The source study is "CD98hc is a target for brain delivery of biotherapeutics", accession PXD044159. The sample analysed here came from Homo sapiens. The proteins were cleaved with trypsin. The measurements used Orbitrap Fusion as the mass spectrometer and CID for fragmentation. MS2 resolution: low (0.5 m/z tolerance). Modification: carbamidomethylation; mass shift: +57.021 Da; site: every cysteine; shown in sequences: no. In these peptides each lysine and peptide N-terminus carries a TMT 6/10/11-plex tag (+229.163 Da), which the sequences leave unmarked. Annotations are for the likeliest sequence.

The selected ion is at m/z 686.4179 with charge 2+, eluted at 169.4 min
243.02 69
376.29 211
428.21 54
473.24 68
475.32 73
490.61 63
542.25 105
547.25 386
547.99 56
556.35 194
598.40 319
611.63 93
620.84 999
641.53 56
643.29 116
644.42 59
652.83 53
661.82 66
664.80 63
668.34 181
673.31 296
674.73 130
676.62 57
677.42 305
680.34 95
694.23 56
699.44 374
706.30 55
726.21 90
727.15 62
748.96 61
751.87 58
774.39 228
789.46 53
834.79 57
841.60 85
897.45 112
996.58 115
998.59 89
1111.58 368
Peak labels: 243.02 y2-H2O; 428.21 b2; 475.32 y4; 598.40 b4; 673.31 y6; 677.42 p-H2O++; 699.44 b5; 774.39 y7; 897.45 b7; 998.59 b8; 1111.58 b9
Putative IDs:
  VVAVTPTTLEL [99%]
Modified residues: only the fixed ones | Chemical formula: C60[13C]4H111N12[15N]O19 | Theoretical neutral mass: 1370.8224 Da | Mass error: -0.8 ppm | Protein match: Tenascin-X (TNXB, P22105) | Residues: 848-858 | Measured neutral mass: 1370.821 Da | Cleavage: one end was not made by the enzyme